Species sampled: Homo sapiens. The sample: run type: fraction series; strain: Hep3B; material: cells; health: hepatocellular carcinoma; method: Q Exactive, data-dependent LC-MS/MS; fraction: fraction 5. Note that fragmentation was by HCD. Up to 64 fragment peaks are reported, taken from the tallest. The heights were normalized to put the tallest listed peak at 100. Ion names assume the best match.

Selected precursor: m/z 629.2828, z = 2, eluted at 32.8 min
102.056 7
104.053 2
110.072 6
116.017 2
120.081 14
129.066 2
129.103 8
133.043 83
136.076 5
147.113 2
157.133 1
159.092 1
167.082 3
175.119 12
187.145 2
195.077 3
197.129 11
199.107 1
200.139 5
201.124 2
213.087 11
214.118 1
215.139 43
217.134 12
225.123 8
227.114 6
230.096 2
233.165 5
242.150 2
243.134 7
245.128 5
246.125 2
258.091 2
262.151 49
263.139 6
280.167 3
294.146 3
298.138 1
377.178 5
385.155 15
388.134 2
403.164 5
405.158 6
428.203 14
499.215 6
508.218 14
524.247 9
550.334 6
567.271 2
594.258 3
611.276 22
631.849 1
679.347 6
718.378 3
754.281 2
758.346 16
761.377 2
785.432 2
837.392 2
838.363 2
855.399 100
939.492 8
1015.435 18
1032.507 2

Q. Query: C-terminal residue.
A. That is arginine (R).

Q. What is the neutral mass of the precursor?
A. 1256.551 Da, obtained as 2 × (m/z − 1.00728).

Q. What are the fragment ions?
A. 175.119 [y1 +R], 262.151 [y2 +S], 377.178 [y3 +D], 524.247 [y4 +F], 611.276 [y5 +S], 758.346 [y6 +F], 855.399 [y7 +P], 428.203 [y7(2+)], 1015.435 [y8 +C(cam)], 508.218 [y8(2+)], 243.134 [b2 +EI], 403.164 [b3 +C(cam)], 245.128 [y2-17], 837.392 [y7-18], 499.215 [y8-18(2+)], 225.123 [b2-18], 385.155 [b3-18], 102.056 [a1], 215.139 [a2], 230.096 [internal-C(cam)P-28], 258.091 [internal-C(cam)P], 405.158 [internal-C(cam)PF], 594.258 [internal-PFSFD], 120.081 [immonium F], 133.043 [immonium C(cam)]

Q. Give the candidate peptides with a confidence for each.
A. {"EIC(cam)PFSFDSR": "99%"}